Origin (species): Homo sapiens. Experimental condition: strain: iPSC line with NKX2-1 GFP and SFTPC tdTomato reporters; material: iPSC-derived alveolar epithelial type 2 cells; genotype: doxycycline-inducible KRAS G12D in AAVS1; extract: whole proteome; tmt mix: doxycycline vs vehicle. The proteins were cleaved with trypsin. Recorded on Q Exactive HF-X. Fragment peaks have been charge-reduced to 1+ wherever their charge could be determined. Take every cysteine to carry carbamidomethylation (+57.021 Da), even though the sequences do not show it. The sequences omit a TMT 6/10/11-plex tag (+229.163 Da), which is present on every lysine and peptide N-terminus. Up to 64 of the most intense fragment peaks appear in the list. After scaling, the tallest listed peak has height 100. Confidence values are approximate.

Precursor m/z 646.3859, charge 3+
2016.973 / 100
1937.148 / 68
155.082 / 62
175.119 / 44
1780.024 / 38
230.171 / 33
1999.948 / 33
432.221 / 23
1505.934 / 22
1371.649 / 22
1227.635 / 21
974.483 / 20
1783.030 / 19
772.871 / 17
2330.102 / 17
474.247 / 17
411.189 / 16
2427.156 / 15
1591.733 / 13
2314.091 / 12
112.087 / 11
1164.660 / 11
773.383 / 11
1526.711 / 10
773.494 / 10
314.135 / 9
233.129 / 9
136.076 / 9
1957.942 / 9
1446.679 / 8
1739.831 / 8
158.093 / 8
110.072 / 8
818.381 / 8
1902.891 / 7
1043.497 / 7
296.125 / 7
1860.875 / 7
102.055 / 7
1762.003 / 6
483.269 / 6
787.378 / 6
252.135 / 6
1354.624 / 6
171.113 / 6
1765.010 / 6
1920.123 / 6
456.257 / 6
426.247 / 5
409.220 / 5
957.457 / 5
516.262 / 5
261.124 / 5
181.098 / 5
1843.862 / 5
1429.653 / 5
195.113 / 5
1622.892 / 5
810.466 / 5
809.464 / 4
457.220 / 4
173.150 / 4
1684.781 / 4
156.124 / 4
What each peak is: y1 175.119 | y3 432.221 | y7 1164.660 | b3 773.494 | b7 1505.934 | y1-17 158.093 | y9-17^2 810.466 | p 1937.148 | imm(E) 102.055 | imm(R-17) 112.087 | intact tag 230.171
Candidate sequences:
#1 AKDKFLDQER, probability 90%
Modified residues: only the fixed ones
Explained intensity: 27%
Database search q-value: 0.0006
Species: Homo sapiens
Precursor neutral mass: 1936.136 Da